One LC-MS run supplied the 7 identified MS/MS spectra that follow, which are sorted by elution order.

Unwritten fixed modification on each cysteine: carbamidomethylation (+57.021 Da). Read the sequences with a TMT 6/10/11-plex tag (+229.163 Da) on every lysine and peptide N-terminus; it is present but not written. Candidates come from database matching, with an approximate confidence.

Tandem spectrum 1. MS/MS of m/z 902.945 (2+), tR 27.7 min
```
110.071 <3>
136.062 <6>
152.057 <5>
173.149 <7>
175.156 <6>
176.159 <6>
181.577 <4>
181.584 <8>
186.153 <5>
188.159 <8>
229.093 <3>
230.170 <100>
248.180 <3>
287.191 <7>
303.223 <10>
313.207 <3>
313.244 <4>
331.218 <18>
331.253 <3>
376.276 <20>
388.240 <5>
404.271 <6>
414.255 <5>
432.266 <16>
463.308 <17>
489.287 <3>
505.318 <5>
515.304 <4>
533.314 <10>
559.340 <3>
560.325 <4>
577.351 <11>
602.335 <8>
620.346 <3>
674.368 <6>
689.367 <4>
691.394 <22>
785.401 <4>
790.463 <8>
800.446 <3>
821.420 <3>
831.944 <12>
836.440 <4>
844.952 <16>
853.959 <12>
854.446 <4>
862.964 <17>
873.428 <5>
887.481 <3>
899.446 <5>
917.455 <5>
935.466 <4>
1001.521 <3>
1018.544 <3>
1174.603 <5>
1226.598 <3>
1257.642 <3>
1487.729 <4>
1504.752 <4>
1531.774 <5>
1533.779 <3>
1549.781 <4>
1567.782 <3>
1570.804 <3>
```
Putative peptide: TTTSS(+79.97)NNVNNSK (confidence 0.90) or TTTS(+79.97)SNNVNNSK (confidence 0.10)
Localization is not certain.
Modified residues: phosphorylation on S5
Elemental formula: C64[13C]8H124N19[15N]2O30P
Monoisotopic mass: 1803.8770 Da
Protein: DNA topoisomerase 2 (PF3D7_1433500, Q8ILC8)
Annotation, assuming the first:
```
110.071 <3> (?)
136.062 <6> (?)
152.057 <5> (?)
173.149 <7> (?)
175.156 <6> (?)
176.159 <6> (?)
181.577 <4> (?)
181.584 <8> (?)
186.153 <5> (?)
188.159 <8> (?)
229.093 <3> (internal-NN)
230.170 <100> (whole tag)
248.180 <3> (?)
287.191 <7> (?)
303.223 <10> (a1)
313.207 <3> (?)
313.244 <4> (?)
331.218 <18> (b1)
331.253 <3> (?)
376.276 <20> (y1)
388.240 <5> (?)
404.271 <6> (a2)
414.255 <5> (b2-H2O)
432.266 <16> (b2)
463.308 <17> (y2)
489.287 <3> (?)
505.318 <5> (a3)
515.304 <4> (b3-H2O)
533.314 <10> (b3)
559.340 <3> (y3-H2O)
560.325 <4> (y3-NH3)
577.351 <11> (y3)
602.335 <8> (b4-H2O)
620.346 <3> (b4)
674.368 <6> (y4-NH3)
689.367 <4> (b5-H3PO4)
691.394 <22> (y4)
785.401 <4> (?)
790.463 <8> (y5)
800.446 <3> (?)
821.420 <3> (?)
831.944 <12> (?)
836.440 <4> (?)
844.952 <16> (?)
853.959 <12> (precursor-H3PO4++)
854.446 <4> (?)
862.964 <17> (?)
873.428 <5> (?)
887.481 <3> (y6-NH3)
899.446 <5> (?)
917.455 <5> (b7-H3PO4)
935.466 <4> (?)
1001.521 <3> (y7-NH3)
1018.544 <3> (y7)
1174.603 <5> (y9-H3PO4)
1226.598 <3> (?)
1257.642 <3> (?)
1487.729 <4> (?)
1504.752 <4> (?)
1531.774 <5> (?)
1533.779 <3> (?)
1549.781 <4> (?)
1567.782 <3> (?)
1570.804 <3> (?)
```

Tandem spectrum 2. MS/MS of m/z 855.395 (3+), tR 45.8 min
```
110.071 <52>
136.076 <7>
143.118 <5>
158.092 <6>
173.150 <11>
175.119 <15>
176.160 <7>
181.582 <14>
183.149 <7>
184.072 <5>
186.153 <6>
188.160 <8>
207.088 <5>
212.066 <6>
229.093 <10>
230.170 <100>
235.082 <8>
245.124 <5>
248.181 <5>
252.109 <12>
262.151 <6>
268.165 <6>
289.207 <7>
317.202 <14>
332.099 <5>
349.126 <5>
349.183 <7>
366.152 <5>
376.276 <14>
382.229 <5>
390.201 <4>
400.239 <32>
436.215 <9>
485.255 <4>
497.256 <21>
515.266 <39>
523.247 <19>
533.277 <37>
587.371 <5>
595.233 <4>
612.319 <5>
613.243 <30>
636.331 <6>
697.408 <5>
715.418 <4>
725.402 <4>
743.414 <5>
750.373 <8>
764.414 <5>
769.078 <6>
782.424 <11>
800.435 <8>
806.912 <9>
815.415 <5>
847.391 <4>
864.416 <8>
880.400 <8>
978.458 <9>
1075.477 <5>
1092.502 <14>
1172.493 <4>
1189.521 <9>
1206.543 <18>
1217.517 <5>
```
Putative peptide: ST(+79.97)DPIGINNHNNNNNLSSSSR (confidence 0.95)
Modified residues: phosphorylation on T2
Elemental formula: C96[13C]4H164N34[15N]O42P
Monoisotopic mass: 2563.1615 Da
Protein: CCR4-associated factor 1 (PF3D7_0811300, C0H4T9)
Annotation:
```
110.071 <52> (Imm-H)
136.076 <7> (?)
143.118 <5> (?)
158.092 <6> (y1-NH3)
173.150 <11> (?)
175.119 <15> (y1)
176.160 <7> (?)
181.582 <14> (?)
183.149 <7> (?)
184.072 <5> (?)
186.153 <6> (?)
188.160 <8> (?)
207.088 <5> (?)
212.066 <6> (?)
229.093 <10> (internal-NN)
230.170 <100> (whole tag)
235.082 <8> (?)
245.124 <5> (y2-NH3)
248.181 <5> (?)
252.109 <12> (internal-NH)
262.151 <6> (y2)
268.165 <6> (internal-PIG)
289.207 <7> (a1)
317.202 <14> (b1)
332.099 <5> (?)
349.126 <5> (?)
349.183 <7> (y3)
366.152 <5> (internal-NNH)
376.276 <14> (?)
382.229 <5> (?)
390.201 <4> (?)
400.239 <32> (b2-H3PO4)
436.215 <9> (y4)
485.255 <4> (?)
497.256 <21> (?)
515.266 <39> (b3-H3PO4)
523.247 <19> (y5)
533.277 <37> (?)
587.371 <5> (?)
595.233 <4> (b3-H2O)
612.319 <5> (b4-H3PO4)
613.243 <30> (b3)
636.331 <6> (y6)
697.408 <5> (?)
715.418 <4> (?)
725.402 <4> (b5-H3PO4)
743.414 <5> (?)
750.373 <8> (y7)
764.414 <5> (?)
769.078 <6> (?)
782.424 <11> (b6-H3PO4)
800.435 <8> (?)
806.912 <9> (?)
815.415 <5> (?)
847.391 <4> (y8-NH3)
864.416 <8> (y8)
880.400 <8> (b6)
978.458 <9> (y9)
1075.477 <5> (y10-NH3)
1092.502 <14> (y10)
1172.493 <4> (?)
1189.521 <9> (y11-NH3)
1206.543 <18> (y11)
1217.517 <5> (?)
```

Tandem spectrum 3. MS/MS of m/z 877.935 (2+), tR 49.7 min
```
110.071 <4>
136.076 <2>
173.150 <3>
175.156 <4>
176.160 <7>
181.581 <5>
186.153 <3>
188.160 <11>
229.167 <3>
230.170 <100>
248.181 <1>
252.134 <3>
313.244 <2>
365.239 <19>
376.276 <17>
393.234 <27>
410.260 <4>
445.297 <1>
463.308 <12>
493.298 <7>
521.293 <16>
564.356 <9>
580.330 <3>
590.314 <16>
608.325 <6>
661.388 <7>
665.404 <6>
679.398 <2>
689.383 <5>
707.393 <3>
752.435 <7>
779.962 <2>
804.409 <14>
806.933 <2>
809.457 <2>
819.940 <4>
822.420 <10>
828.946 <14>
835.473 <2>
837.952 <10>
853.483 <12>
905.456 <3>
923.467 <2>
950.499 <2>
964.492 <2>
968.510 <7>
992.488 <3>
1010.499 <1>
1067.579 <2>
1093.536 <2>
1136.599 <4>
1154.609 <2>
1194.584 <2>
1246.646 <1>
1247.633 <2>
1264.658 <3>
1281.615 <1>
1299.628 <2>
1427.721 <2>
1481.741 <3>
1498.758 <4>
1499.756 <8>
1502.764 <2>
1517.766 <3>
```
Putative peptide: YQS(+79.97)VDTSTTSK (confidence 0.98)
Modified residues: phosphorylation on S3
Elemental formula: C66[13C]8H122N15[15N]2O29P
Monoisotopic mass: 1753.8541 Da
Protein: Uncharacterized protein (PF3D7_1216400, Q8I5P3)
Annotation:
```
110.071 <4> (?)
136.076 <2> (Imm-Y)
173.150 <3> (?)
175.156 <4> (?)
176.160 <7> (?)
181.581 <5> (?)
186.153 <3> (?)
188.160 <11> (?)
229.167 <3> (?)
230.170 <100> (whole tag)
248.181 <1> (?)
252.134 <3> (?)
313.244 <2> (?)
365.239 <19> (a1)
376.276 <17> (y1)
393.234 <27> (b1)
410.260 <4> (?)
445.297 <1> (y2-H2O)
463.308 <12> (y2)
493.298 <7> (a2)
521.293 <16> (b2)
564.356 <9> (y3)
580.330 <3> (?)
590.314 <16> (b3-H3PO4)
608.325 <6> (?)
661.388 <7> (?)
665.404 <6> (y4)
679.398 <2> (?)
689.383 <5> (b4-H3PO4)
707.393 <3> (?)
752.435 <7> (y5)
779.962 <2> (?)
804.409 <14> (b5-H3PO4)
806.933 <2> (?)
809.457 <2> (?)
819.940 <4> (?)
822.420 <10> (?)
828.946 <14> (precursor-H3PO4++)
835.473 <2> (y6-H2O)
837.952 <10> (?)
853.483 <12> (y6)
905.456 <3> (b6-H3PO4)
923.467 <2> (?)
950.499 <2> (y7-H2O)
964.492 <2> (?)
968.510 <7> (y7)
992.488 <3> (b7-H3PO4)
1010.499 <1> (?)
1067.579 <2> (y8)
1093.536 <2> (b8-H3PO4)
1136.599 <4> (y9-H3PO4)
1154.609 <2> (?)
1194.584 <2> (b9-H3PO4)
1246.646 <1> (?)
1247.633 <2> (?)
1264.658 <3> (y10-H3PO4)
1281.615 <1> (b10-H3PO4)
1299.628 <2> (?)
1427.721 <2> (?)
1481.741 <3> (?)
1498.758 <4> (?)
1499.756 <8> (?)
1502.764 <2> (?)
1517.766 <3> (?)
```

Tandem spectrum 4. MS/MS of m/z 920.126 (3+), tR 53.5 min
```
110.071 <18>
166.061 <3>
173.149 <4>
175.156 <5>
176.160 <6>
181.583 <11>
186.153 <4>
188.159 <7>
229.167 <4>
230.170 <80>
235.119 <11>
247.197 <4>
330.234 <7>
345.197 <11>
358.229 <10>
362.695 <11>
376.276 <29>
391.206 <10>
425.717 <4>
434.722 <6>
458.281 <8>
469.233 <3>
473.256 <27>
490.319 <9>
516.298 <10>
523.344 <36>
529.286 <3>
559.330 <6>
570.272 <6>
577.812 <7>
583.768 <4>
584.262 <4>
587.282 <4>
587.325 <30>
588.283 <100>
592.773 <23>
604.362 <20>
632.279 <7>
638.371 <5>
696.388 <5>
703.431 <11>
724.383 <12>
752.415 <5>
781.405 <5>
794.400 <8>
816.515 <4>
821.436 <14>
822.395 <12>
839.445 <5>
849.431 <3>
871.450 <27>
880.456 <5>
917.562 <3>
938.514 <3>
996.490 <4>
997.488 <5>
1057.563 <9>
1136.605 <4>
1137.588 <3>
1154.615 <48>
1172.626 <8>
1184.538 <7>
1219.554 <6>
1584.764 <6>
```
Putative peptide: DLEHGSSNDVNNNTDTLVNNK (confidence 0.99)
Modified residues: only the fixed ones
Elemental formula: C107[13C]8H186N32[15N]2O44
Monoisotopic mass: 2757.3571 Da
Protein: Surface protein P113 (P113, Q8ILP3)
Annotation:
```
110.071 <18> (Imm-H)
166.061 <3> (?)
173.149 <4> (?)
175.156 <5> (?)
176.160 <6> (?)
181.583 <11> (?)
186.153 <4> (?)
188.159 <7> (?)
229.167 <4> (?)
230.170 <80> (whole tag)
235.119 <11> (?)
247.197 <4> (?)
330.234 <7> (?)
345.197 <11> (b1)
358.229 <10> (?)
362.695 <11> (b4++)
376.276 <29> (y1)
391.206 <10> (b5++)
425.717 <4> (b6-H2O++)
434.722 <6> (b6++)
458.281 <8> (b2)
469.233 <3> (b7-H2O++)
473.256 <27> (?)
490.319 <9> (y2)
516.298 <10> (?)
523.344 <36> (?)
529.286 <3> (?)
559.330 <6> (a3)
570.272 <6> (?)
577.812 <7> (?)
583.768 <4> (b9-H2O++)
584.262 <4> (b9-NH3++)
587.282 <4> (?)
587.325 <30> (b3)
588.283 <100> (?)
592.773 <23> (b9++)
604.362 <20> (y3)
632.279 <7> (?)
638.371 <5> (?)
696.388 <5> (a4)
703.431 <11> (y4)
724.383 <12> (b4)
752.415 <5> (?)
781.405 <5> (b5)
794.400 <8> (?)
816.515 <4> (y5)
821.436 <14> (?)
822.395 <12> (?)
839.445 <5> (?)
849.431 <3> (?)
871.450 <27> (?)
880.456 <5> (?)
917.562 <3> (y6)
938.514 <3> (?)
996.490 <4> (?)
997.488 <5> (?)
1057.563 <9> (?)
1136.605 <4> (?)
1137.588 <3> (?)
1154.615 <48> (?)
1172.626 <8> (?)
1184.538 <7> (b9)
1219.554 <6> (?)
1584.764 <6> (?)
```

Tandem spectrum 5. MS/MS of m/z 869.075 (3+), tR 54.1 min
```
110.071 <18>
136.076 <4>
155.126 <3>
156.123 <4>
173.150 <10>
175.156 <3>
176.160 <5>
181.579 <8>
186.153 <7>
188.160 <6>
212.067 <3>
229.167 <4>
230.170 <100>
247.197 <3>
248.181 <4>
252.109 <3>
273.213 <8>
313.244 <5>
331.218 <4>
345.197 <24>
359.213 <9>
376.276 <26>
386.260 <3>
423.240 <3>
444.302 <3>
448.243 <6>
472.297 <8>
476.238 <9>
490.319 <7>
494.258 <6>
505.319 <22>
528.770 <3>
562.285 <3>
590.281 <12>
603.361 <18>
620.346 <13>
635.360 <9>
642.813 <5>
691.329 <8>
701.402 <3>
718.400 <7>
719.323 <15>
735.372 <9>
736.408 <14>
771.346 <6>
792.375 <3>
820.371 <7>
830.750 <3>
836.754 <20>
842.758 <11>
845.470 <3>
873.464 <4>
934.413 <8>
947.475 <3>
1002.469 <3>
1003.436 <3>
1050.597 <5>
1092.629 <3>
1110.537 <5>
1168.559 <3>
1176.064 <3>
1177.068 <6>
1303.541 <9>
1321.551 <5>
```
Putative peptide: EIYTHNS(+79.97)NNIYDNNNNK (confidence 0.99)
Modified residues: phosphorylation on S7
Elemental formula: C102[13C]8H168N29[15N]2O40P
Monoisotopic mass: 2604.2012 Da
Protein: Uncharacterized protein (PF3D7_1324600, Q8IE71)
Annotation:
```
110.071 <18> (Imm-H)
136.076 <4> (Imm-Y)
155.126 <3> (?)
156.123 <4> (?)
173.150 <10> (?)
175.156 <3> (?)
176.160 <5> (?)
181.579 <8> (?)
186.153 <7> (?)
188.160 <6> (?)
212.067 <3> (?)
229.167 <4> (?)
230.170 <100> (whole tag)
247.197 <3> (?)
248.181 <4> (?)
252.109 <3> (?)
273.213 <8> (?)
313.244 <5> (?)
331.218 <4> (a1)
345.197 <24> (?)
359.213 <9> (b1)
376.276 <26> (y1)
386.260 <3> (?)
423.240 <3> (?)
444.302 <3> (a2)
448.243 <6> (?)
472.297 <8> (b2)
476.238 <9> (?)
490.319 <7> (y2)
494.258 <6> (b6++)
505.319 <22> (?)
528.770 <3> (b7-H3PO4++)
562.285 <3> (?)
590.281 <12> (?)
603.361 <18> (?)
620.346 <13> (?)
635.360 <9> (b3)
642.813 <5> (b9-H3PO4++)
691.329 <8> (?)
701.402 <3> (?)
718.400 <7> (y4)
719.323 <15> (?)
735.372 <9> (?)
736.408 <14> (b4)
771.346 <6> (?)
792.375 <3> (?)
820.371 <7> (?)
830.750 <3> (?)
836.754 <20> (?)
842.758 <11> (?)
845.470 <3> (a5)
873.464 <4> (b5)
934.413 <8> (?)
947.475 <3> (y6)
1002.469 <3> (?)
1003.436 <3> (?)
1050.597 <5> (?)
1092.629 <3> (?)
1110.537 <5> (y7)
1168.559 <3> (?)
1176.064 <3> (?)
1177.068 <6> (?)
1303.541 <9> (?)
1321.551 <5> (?)
```

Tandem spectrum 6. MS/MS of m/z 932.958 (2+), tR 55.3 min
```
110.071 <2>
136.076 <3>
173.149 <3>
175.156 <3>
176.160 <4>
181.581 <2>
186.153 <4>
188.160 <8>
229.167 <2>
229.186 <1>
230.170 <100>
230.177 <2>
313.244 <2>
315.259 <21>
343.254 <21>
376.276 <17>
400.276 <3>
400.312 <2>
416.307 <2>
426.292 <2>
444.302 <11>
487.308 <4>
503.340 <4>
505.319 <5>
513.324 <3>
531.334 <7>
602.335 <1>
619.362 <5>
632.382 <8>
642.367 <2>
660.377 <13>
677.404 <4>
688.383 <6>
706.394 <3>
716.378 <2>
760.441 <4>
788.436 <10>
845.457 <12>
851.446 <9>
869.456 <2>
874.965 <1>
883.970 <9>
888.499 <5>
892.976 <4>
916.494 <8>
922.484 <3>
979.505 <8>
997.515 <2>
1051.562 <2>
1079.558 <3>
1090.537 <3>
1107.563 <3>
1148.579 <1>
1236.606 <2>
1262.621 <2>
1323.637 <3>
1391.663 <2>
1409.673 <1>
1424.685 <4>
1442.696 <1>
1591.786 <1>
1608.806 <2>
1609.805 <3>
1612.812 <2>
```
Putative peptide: ITSEQGAYS(+79.97)NEK (confidence 0.99)
Modified residues: phosphorylation on S9
Elemental formula: C71[13C]8H128N17[15N]2O30P
Monoisotopic mass: 1863.9021 Da
Protein: Protein CINCH (PF3D7_0407800, Q9U0K8)
Annotation:
```
110.071 <2> (?)
136.076 <3> (Imm-Y)
173.149 <3> (?)
175.156 <3> (?)
176.160 <4> (?)
181.581 <2> (?)
186.153 <4> (?)
188.160 <8> (?)
229.167 <2> (?)
229.186 <1> (?)
230.170 <100> (whole tag)
230.177 <2> (?)
313.244 <2> (?)
315.259 <21> (a1)
343.254 <21> (b1)
376.276 <17> (y1)
400.276 <3> (?)
400.312 <2> (?)
416.307 <2> (a2)
426.292 <2> (b2-H2O)
444.302 <11> (b2)
487.308 <4> (y2-H2O)
503.340 <4> (a3)
505.319 <5> (y2)
513.324 <3> (b3-H2O)
531.334 <7> (b3)
602.335 <1> (y3-NH3)
619.362 <5> (y3)
632.382 <8> (a4)
642.367 <2> (b4-H2O)
660.377 <13> (b4)
677.404 <4> (?)
688.383 <6> (y4-H3PO4)
706.394 <3> (?)
716.378 <2> (?)
760.441 <4> (a5)
788.436 <10> (b5)
845.457 <12> (b6)
851.446 <9> (y5-H3PO4)
869.456 <2> (?)
874.965 <1> (?)
883.970 <9> (precursor-H3PO4++)
888.499 <5> (a7)
892.976 <4> (?)
916.494 <8> (b7)
922.484 <3> (y6-H3PO4)
979.505 <8> (y7-H3PO4)
997.515 <2> (?)
1051.562 <2> (a8)
1079.558 <3> (b8)
1090.537 <3> (?)
1107.563 <3> (y8-H3PO4)
1148.579 <1> (b9-H3PO4)
1236.606 <2> (y9-H3PO4)
1262.621 <2> (b10-H3PO4)
1323.637 <3> (y10-H3PO4)
1391.663 <2> (b11-H3PO4)
1409.673 <1> (?)
1424.685 <4> (y11-H3PO4)
1442.696 <1> (?)
1591.786 <1> (?)
1608.806 <2> (?)
1609.805 <3> (?)
1612.812 <2> (?)
```

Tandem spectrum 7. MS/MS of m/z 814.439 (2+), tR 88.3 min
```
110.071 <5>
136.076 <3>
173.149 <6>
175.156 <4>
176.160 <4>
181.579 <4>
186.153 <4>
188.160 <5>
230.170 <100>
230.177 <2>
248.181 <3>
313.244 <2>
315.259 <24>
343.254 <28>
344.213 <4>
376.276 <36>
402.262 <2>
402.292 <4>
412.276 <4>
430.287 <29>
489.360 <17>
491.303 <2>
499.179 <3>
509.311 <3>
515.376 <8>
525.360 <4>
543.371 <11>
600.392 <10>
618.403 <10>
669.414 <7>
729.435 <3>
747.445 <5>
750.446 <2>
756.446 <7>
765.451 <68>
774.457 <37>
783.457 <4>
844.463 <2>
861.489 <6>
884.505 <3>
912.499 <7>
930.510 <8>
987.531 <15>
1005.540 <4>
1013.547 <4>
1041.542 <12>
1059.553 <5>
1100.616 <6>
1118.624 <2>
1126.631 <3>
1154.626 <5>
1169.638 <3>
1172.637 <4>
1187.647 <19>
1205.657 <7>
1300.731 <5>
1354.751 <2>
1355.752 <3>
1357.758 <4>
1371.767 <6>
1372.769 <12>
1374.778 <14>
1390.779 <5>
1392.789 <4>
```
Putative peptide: ISIGS(+79.97)NEEIK (confidence 0.99)
Modified residues: phosphorylation on S5
Elemental formula: C62[13C]8H121N14[15N]2O25P
Monoisotopic mass: 1626.8635 Da
Protein: Protein transport protein USE1, putative (PF3D7_0710800, Q8IBY2)
Annotation:
```
110.071 <5> (?)
136.076 <3> (?)
173.149 <6> (?)
175.156 <4> (?)
176.160 <4> (?)
181.579 <4> (?)
186.153 <4> (?)
188.160 <5> (?)
230.170 <100> (whole tag)
230.177 <2> (?)
248.181 <3> (?)
313.244 <2> (?)
315.259 <24> (a1)
343.254 <28> (b1)
344.213 <4> (?)
376.276 <36> (y1)
402.262 <2> (?)
402.292 <4> (a2)
412.276 <4> (b2-H2O)
430.287 <29> (b2)
489.360 <17> (y2)
491.303 <2> (?)
499.179 <3> (?)
509.311 <3> (?)
515.376 <8> (a3)
525.360 <4> (b3-H2O)
543.371 <11> (b3)
600.392 <10> (b4)
618.403 <10> (y3)
669.414 <7> (b5-H3PO4)
729.435 <3> (y4-H2O)
747.445 <5> (y4)
750.446 <2> (?)
756.446 <7> (?)
765.451 <68> (precursor-H3PO4++)
774.457 <37> (?)
783.457 <4> (b6-H3PO4)
844.463 <2> (y5-NH3)
861.489 <6> (y5)
884.505 <3> (?)
912.499 <7> (b7-H3PO4)
930.510 <8> (y6-H3PO4)
987.531 <15> (y7-H3PO4)
1005.540 <4> (?)
1013.547 <4> (?)
1041.542 <12> (b8-H3PO4)
1059.553 <5> (?)
1100.616 <6> (y8-H3PO4)
1118.624 <2> (?)
1126.631 <3> (?)
1154.626 <5> (b9-H3PO4)
1169.638 <3> (?)
1172.637 <4> (?)
1187.647 <19> (y9-H3PO4)
1205.657 <7> (?)
1300.731 <5> (?)
1354.751 <2> (?)
1355.752 <3> (?)
1357.758 <4> (?)
1371.767 <6> (?)
1372.769 <12> (?)
1374.778 <14> (?)
1390.779 <5> (?)
1392.789 <4> (?)
```

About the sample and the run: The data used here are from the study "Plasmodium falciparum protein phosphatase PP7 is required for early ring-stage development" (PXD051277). The sample analysed here came from Plasmodium falciparum 3D7. Conditions of this sample: strain: 3D7 DiCre PP7-HA:loxP; material: schizonts (saponin-lysed parasite pellet); medium: RPMI 1640 with Albumax II in human erythrocytes; extract: SMOAC phosphopeptide enrichment, basic reversed-phase fractionation; tmt channels: vehicle (DMSO) vs rapamycin-induced PP7 disruption, 5 each; fraction: fraction 4. The peptides result from digestion with trypsin. Fragmentation by HCD; spectra measured on Orbitrap Eclipse.